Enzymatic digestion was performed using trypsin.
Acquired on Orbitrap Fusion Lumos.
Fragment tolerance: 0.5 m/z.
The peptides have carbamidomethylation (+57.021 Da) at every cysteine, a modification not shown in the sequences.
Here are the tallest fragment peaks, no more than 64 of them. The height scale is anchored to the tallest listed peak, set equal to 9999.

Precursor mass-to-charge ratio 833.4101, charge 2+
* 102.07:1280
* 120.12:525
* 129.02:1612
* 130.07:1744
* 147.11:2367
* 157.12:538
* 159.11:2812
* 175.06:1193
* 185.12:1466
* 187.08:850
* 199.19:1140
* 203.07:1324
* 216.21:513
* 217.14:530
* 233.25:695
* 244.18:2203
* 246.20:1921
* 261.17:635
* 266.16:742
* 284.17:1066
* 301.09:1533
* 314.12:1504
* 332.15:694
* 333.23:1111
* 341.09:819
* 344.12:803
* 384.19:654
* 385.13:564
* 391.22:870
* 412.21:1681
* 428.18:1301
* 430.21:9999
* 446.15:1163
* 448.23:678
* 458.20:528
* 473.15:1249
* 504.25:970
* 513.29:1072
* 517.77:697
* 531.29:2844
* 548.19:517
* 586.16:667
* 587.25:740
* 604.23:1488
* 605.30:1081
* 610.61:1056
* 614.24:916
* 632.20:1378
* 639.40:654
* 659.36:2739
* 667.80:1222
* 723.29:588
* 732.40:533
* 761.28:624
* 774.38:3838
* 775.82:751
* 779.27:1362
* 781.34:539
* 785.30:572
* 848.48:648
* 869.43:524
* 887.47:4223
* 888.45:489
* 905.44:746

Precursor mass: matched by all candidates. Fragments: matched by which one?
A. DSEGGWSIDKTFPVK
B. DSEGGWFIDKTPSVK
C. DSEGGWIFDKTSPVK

B: DSEGGWFIDKTPSVK. Ion matches (b and y): 12 for A, 19 for B and 16 for C.

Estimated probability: 0.99
Marked peaks:
- 147.11: y1
- 246.20: y2
- 333.23: y3
- 430.21: y4
- 531.29: y5
- 659.36: y6
- 774.38: y7
- 887.47: y8
- 517.77: y9^2
- 639.40: y11^2
- 732.40: y13^2
- 775.82: y14^2
- 203.07: b2
- 332.15: b3
- 446.15: b5
- 632.20: b6
- 779.27: b7
- 129.02: y1-18
- 130.07: y1-17
- 412.21: y4-18
- 513.29: y5-18
- 869.43: y8-18
- 185.12: b2-18
- 314.12: b3-18
- 428.18: b5-18
- 614.24: b6-18
- 761.28: b7-18
- 175.06: a2
- 604.23: a6
- 667.80: y12^2 or b12^2
- 120.12: immonium F
- 159.11: immonium W
- 888.45: y8 isotope